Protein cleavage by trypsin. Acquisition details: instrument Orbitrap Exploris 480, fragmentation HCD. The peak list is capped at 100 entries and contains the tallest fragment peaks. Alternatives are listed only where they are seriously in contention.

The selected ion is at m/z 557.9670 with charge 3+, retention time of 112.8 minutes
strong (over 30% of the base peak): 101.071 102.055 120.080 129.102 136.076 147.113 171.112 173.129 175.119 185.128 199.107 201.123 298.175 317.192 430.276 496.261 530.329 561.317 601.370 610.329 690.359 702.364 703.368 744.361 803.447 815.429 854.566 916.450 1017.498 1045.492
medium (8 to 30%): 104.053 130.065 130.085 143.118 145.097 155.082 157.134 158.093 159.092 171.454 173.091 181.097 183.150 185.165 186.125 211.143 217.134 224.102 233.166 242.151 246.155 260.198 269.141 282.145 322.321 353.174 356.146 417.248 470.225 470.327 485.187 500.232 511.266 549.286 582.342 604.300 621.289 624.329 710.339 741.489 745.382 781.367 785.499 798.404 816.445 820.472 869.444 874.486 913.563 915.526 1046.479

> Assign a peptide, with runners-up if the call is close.
VGNSQLGAAALEMLAAR, firm, 99%

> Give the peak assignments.
101.071 is immonium Q | 102.055 is immonium E | 104.053 is immonium M | 129.102 is a2 | 158.093 is y1-NH3 | 175.119 is y1 | 242.151 is int(LGA) | 246.155 is y2 | 317.192 is y3 | 430.276 is y4 | 561.317 is y5 | 690.359 is y6 | 710.339 is b8-NH3 | 798.404 is b9 | 803.447 is y7 | 869.444 is b10 | 874.486 is y8